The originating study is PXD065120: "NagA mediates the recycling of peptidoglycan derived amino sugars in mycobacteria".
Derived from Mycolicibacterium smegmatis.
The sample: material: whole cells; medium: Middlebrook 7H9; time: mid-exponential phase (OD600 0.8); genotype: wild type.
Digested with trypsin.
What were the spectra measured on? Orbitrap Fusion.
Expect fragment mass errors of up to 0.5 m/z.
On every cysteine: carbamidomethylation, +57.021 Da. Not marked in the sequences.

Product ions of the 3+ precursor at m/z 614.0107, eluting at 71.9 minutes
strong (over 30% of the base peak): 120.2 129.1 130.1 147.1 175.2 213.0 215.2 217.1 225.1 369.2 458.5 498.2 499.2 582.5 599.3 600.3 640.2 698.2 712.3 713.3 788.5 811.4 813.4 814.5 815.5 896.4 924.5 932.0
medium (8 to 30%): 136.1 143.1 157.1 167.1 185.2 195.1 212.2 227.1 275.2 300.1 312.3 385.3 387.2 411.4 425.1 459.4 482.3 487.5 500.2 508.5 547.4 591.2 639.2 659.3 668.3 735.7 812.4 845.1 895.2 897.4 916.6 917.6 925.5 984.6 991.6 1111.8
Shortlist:
#1 RDDLPDVLKETIAVGAK, probability 0.99
Chemical formula: C80H138N22O27
Precursor error: +0.1 ppm
Matched intensity: 32%
Backbone bonds with an ion: 9 of 16
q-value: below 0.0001
Protein's organism: Mycolicibacterium smegmatis
Order not shown by the fragments: R1-D3, L4-D6, T11-I12, A13-V14, G15-A16
Fragment ions:
712.3	b6
129.1	a1 or y1-H2O
788.5	y8
369.2	b3-H2O
811.4	b7
582.5	b10-H2O++
147.1	y1
924.5	b8
713.3	b6 M+1
698.2	b12++
387.2	b3
812.4	b7 M+1
916.6	y9
275.2	y3
659.3	y7
925.5	b8 M+1
482.3	b4-H2O
591.2	b10++